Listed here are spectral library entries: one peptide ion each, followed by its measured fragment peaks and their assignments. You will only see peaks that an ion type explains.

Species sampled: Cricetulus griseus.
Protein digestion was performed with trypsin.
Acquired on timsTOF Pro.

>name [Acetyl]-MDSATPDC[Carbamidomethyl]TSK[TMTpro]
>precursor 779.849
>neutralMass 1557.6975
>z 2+
peak_mz int Annotation
104.054 106 imm M
146.065 465 a1
159.078 42 internal-SA
174.061 475 b1
213.089 33 internal-PD
289.085 30 b2
358.110 183 b3-H2O
429.143 138 b4-H2O
447.159 57 b4
451.320 57 y1
497.253 20 y6-H2O++
530.191 40 b5-H2O
538.354 247 y2
548.201 78 b5
583.295 29 y8-H2O++
639.399 168 y3
770.850 17 precursor-H2O++
771.352 60 precursor-NH3++
799.431 214 y4
914.462 139 y5
1011.511 999 y6
1112.556 83 y7
1252.624 26 y9-H2O
//
P(correct): 90%

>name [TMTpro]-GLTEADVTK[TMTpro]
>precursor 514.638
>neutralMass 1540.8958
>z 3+
peak_mz int Annotation
305.213 59 intact tag
362.235 590 b1
447.324 212 a2
451.321 470 y1
475.318 547 b2
534.357 54 y2-H2O
548.369 151 a3
552.367 999 y2
558.355 529 b3-H2O
576.363 667 b3
651.438 104 y3
677.409 183 a4
687.401 107 b4-H2O
705.408 838 b4
776.451 48 b5
891.470 291 b6
//
P(correct): 99%